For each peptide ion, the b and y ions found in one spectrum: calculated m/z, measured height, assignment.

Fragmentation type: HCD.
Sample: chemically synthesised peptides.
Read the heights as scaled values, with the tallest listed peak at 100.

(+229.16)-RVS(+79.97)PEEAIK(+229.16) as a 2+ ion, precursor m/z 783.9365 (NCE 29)
Ion at 376.28, int. 35 (y1)
Ion at 386.27, int. 24 (b1)
Ion at 485.34, int. 14 (b2)
Ion at 489.36, int. 11 (y2)
Ion at 560.40, int. 22 (y3)
Ion at 652.34, int. 3 (b3)
Ion at 689.44, int. 20 (y4)
Ion at 878.43, int. 4 (b5)
Ion at 915.53, int. 100 (y6)
Ion at 1007.48, int. 5 (b6)
Ion at 1078.51, int. 4 (b7)
Ion at 1082.53, int. 4 (y7)
Ion at 1181.60, int. 3 (y8)
Ion at 1191.60, int. 3 (b8)

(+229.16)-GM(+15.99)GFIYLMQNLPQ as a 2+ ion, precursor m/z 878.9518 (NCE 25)
Ion at 147.08, int. 6 (y1)
Ion at 244.13, int. 100 (y2)
Ion at 357.21, int. 6 (y3)
Ion at 638.32, int. 2 (b4)
Ion at 751.40, int. 9 (b5)
Ion at 914.46, int. 12 (b6)
Ion at 1027.55, int. 17 (b7)
Ion at 1158.59, int. 12 (b8)
Ion at 1286.65, int. 4 (b9)
Ion at 1400.69, int. 11 (b10)
Ion at 1513.77, int. 37 (b11)

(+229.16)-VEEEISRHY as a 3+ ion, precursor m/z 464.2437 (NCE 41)
Ion at 182.08, int. 9 (y1)
Ion at 281.64, int. 1 (y4++)
Ion at 319.14, int. 28 (y2)
Ion at 329.24, int. 58 (b1)
Ion at 338.18, int. 2 (y5++)
Ion at 458.28, int. 100 (b2)
Ion at 475.24, int. 5 (y3)
Ion at 536.80, int. 6 (b7++)
Ion at 562.27, int. 59 (y4)
Ion at 587.32, int. 72 (b3)
Ion at 605.32, int. 2 (b8++)
Ion at 675.36, int. 22 (y5)
Ion at 716.37, int. 39 (b4)
Ion at 804.40, int. 6 (y6)
Ion at 829.45, int. 5 (b5)
Ion at 916.48, int. 3 (b6)